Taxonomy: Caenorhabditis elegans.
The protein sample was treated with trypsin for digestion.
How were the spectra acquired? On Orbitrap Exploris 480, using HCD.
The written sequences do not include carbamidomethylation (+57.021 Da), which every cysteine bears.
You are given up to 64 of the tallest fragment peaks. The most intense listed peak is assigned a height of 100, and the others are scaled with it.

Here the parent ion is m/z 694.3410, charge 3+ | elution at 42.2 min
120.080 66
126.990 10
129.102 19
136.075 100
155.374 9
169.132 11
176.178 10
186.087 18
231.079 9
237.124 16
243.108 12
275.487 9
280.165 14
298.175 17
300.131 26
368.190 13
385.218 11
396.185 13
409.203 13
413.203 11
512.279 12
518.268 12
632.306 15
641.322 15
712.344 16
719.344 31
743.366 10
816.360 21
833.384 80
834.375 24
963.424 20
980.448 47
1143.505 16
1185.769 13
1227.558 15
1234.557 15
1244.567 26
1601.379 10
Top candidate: GGGQLVEPVTYFNSNQNTR
ID confidence: 99%
Mods: none | Chemical formula: C89H137N27O31 | Calculated monoisotopic mass: 2079.9974 Da | Mass error: +1.8 ppm | Explained intensity: 73% | Bond coverage: 10 of 18 | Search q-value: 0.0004 | Measured neutral mass: 2080.001 Da | Order not fixed by the main ion series: G1-Q4, L5-V6, P8-V9, Q16-R19
Matched peaks: 518.268 y4, 632.306 y5, 719.344 y6, 833.384 y7, 980.448 y8, 1143.505 y9, 1244.567 y10, 300.131 b4, 512.279 b6, 641.322 b7, 816.360 y7-NH3, 963.424 y8-NH3, 1227.558 y10-NH3, 712.344 y12-NH3++, 396.185 b5-NH3, 186.087 internal-GQ, 243.108 internal-NQ, 280.165 internal-PVT-H2O, 298.175 internal-PVT, 120.080 imm F, 136.075 imm Y